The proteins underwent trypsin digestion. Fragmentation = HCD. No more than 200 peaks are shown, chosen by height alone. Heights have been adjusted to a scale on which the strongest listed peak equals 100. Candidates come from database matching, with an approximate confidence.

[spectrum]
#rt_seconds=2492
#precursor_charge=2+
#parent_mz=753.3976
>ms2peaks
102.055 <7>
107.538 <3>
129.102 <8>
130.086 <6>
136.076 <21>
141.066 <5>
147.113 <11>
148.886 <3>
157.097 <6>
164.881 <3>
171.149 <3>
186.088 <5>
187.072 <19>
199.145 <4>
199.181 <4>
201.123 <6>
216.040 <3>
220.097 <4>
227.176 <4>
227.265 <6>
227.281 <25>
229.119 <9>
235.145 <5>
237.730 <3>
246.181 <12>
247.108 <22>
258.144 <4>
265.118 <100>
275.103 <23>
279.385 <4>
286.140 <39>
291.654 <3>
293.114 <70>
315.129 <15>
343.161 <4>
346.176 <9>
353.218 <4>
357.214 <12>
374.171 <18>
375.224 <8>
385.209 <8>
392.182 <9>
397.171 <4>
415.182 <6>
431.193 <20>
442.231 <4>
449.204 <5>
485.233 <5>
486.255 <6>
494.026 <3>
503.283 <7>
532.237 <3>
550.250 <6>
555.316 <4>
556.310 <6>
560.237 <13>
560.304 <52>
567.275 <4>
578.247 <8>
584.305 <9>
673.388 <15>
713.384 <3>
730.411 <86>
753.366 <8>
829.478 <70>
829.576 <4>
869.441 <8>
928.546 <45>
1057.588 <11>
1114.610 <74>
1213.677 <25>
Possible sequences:
  EYVGEVVGIGQEVK - 99%
Modifications: none
Monoisotopic mass: 1504.7773 Da
Precursor mass error: +2.2 ppm
Share of listed intensity explained: 82%
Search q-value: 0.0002
Stretches of unproven order: E1-Y2
Fragment assignments:
147.11  y1
246.18  y2
375.22  y3
503.28  y4
560.30  y5
673.39  y6
730.41  y7
829.48  y8
928.55  y9
1057.59  y10
1114.61  y11
1213.68  y12
293.11  b2
392.18  b3
449.20  b4
578.25  b5
129.10  y1-H2O
130.09  y1-NH3
357.21  y3-H2O
486.26  y4-NH3
713.38  y7-NH3
275.10  b2-H2O
374.17  b3-H2O
431.19  b4-H2O
560.24  b5-H2O
102.06  a1
265.12  a2
550.25  a5
157.10  internal VG
171.15  internal VV-CO
186.09  internal GQ
187.07  internal GE
199.15  internal VV
201.12  internal EV-CO
229.12  internal EV
286.14  internal VGE
315.13  internal GQE
385.21  internal VGEV
136.08  imm Y